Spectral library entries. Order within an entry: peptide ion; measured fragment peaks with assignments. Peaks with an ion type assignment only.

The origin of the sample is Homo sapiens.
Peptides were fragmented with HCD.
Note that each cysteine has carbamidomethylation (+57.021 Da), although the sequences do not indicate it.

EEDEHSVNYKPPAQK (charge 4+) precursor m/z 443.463
101.070 [55] Q immonium
102.055 [263] a1
110.071 [120] H immonium
129.102 [999] y1-H2O
130.086 [152] y1-NH3
136.076 [371] Y immonium
147.113 [174] y1
231.097 [91] a2
241.082 [207] b2-H2O
258.145 [37] y2-NH3
266.151 [75] int. PPA
270.661 [230] y5 2+
275.172 [41] y2
292.166 [88] int. YK
297.155 [55] int. PAQ
311.610 [55] b5-H2O 2+
346.211 [59] y3
423.566 [70] y11 3+
473.267 [127] y8 2+
504.919 [217] y13 3+
523.296 [59] y5-NH3
540.315 [883] y5
547.932 [42] y14 3+
566.320 [85] y10 2+
634.852 [68] y11 2+
Confidence: 99%

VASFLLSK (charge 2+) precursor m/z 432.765
120.081 [95] F immonium
129.103 [116] y1-H2O
130.087 [48] y1-NH3
143.118 [644] a2
147.113 [96] y1
159.077 [12] int. AS
171.113 [462] b2
173.129 [28] int. LS-CO
201.124 [43] int. LS
207.114 [85] int. SF-CO
216.135 [55] y2-H2O
234.146 [297] y2
235.108 [185] int. SF
240.134 [30] b3-H2O
258.145 [54] b3
261.160 [33] int. FL
288.135 [73] int. ASF-H2O
306.147 [80] int. ASF
314.209 [31] int. LLS
329.221 [16] y3-H2O
330.181 [35] int. SFL-H2O
338.706 [15] y6-H2O 2+
347.230 [300] y3
348.193 [355] int. SFL
419.231 [110] int. ASFL
460.314 [202] y4
607.385 [135] y5
676.403 [40] y6-H2O
694.415 [999] y6
747.441 [157] y7-H2O
765.452 [670] y7
Confidence: 99%

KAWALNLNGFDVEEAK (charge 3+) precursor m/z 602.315
120.081 [422] F immonium
129.103 [330] y1-H2O
130.087 [71] y1-NH3
147.113 [145] y1
157.134 [55] int. AL-CO
159.092 [89] W immonium
183.114 [73] b2-NH3
185.129 [58] int. AL
187.108 [81] int. DV-CO
200.140 [184] b2
201.124 [53] y2-NH3
215.103 [49] int. DV
218.151 [239] y2
228.135 [205] int. LN
230.130 [85] int. AW-CO
258.125 [195] int. AW
299.170 [95] int. ALN
320.124 [57] int. GFD
329.160 [91] int. AWA
329.187 [58] y3-H2O
342.695 [51] b6 2+
347.193 [149] y3
386.218 [133] b3
419.203 [55] y7 2+
457.256 [355] b4
473.190 [62] int. DVEE
476.236 [337] y4
542.347 [60] a5
570.343 [380] b5
575.306 [408] y5
596.313 [63] p-H2O 3+
667.359 [365] b6-NH3
684.385 [454] b6
690.332 [999] y6
797.468 [225] b7
837.402 [193] y7
894.422 [435] y8
951.513 [75] b9-NH3
968.541 [78] b9
991.441 [219] y9-NH3
1008.466 [274] y9
1104.535 [64] y10-NH3
Confidence: 99%